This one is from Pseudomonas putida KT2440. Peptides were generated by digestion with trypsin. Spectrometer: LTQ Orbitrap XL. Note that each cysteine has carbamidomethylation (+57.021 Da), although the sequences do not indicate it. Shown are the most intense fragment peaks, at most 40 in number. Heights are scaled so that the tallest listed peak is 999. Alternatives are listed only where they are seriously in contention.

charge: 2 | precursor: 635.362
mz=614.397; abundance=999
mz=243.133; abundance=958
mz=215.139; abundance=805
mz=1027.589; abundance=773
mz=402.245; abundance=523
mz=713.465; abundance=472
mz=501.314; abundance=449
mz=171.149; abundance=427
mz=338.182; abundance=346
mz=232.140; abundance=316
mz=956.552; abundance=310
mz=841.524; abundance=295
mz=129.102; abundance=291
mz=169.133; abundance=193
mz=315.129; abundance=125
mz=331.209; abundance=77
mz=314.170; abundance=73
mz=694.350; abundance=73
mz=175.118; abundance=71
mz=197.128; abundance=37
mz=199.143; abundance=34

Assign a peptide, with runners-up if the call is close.
LEADQVLVAVGR
P(correct): 0.99

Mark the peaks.
175.12 is y1, 215.14 is a2, 232.14 is y2, 243.13 is b2, 314.17 is b3, 315.13 is internal ADQ, 331.21 is y3, 402.25 is y4, 501.31 is y5, 614.40 is y6, 713.47 is y7, 841.52 is y8, 956.55 is y9, 1027.59 is y10